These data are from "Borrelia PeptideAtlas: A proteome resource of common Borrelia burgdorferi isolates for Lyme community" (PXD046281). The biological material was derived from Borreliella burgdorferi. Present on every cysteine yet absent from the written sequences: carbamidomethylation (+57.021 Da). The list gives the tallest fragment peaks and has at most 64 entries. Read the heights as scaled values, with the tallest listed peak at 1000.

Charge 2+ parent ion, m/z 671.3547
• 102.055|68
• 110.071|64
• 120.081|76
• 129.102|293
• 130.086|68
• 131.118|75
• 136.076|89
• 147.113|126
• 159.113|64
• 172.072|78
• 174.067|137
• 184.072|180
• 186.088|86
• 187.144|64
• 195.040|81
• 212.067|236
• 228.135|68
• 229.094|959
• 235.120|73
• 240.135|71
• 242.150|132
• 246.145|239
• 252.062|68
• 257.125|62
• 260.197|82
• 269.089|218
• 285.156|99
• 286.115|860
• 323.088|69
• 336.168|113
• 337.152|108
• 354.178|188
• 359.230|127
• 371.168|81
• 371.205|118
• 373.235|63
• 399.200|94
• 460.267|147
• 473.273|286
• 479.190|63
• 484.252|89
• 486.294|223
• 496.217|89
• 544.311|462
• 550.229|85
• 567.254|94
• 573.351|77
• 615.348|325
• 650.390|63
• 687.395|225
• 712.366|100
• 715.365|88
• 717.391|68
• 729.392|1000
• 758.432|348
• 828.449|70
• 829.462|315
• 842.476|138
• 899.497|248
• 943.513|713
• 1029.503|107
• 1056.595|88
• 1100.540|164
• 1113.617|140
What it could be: no reliable match